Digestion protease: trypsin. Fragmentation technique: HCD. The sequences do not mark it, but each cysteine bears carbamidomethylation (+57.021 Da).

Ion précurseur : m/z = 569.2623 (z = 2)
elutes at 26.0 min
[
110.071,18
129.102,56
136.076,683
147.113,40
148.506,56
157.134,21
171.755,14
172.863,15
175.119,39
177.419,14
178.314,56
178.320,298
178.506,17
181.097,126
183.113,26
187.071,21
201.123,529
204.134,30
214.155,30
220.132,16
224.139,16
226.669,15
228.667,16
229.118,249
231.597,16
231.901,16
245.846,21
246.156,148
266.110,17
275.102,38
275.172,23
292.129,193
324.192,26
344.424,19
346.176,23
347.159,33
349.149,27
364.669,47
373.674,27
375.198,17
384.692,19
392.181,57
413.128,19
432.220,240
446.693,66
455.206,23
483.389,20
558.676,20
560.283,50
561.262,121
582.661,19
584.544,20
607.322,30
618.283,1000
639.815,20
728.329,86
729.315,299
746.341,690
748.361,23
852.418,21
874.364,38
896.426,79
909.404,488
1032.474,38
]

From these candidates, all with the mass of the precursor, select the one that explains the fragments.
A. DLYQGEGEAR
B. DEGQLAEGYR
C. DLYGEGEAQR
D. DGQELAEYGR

DLYQGEGEAR, candidate A. Matches (b and y ions) = 12 for A, 1 for B, 8 for C and 1 for D.

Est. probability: 0.99
Identified fragments: 136.08 Imm-Y | 175.12 y1 | 187.07 internal GE | 201.12 a2 | 229.12 b2 | 246.16 y2 | 292.13 internal YQ | 349.15 internal YQG | 364.67 y7-18(2+) | 373.67 y7(2+) | 375.20 y3 | 392.18 b3 | 432.22 y4 | 446.69 y8-17(2+) | 455.21 y8(2+) | 561.26 y5 | 618.28 y6 | 728.33 y7-18 | 729.32 y7-17 | 746.34 y7 | 874.36 b8-18 | 909.40 y8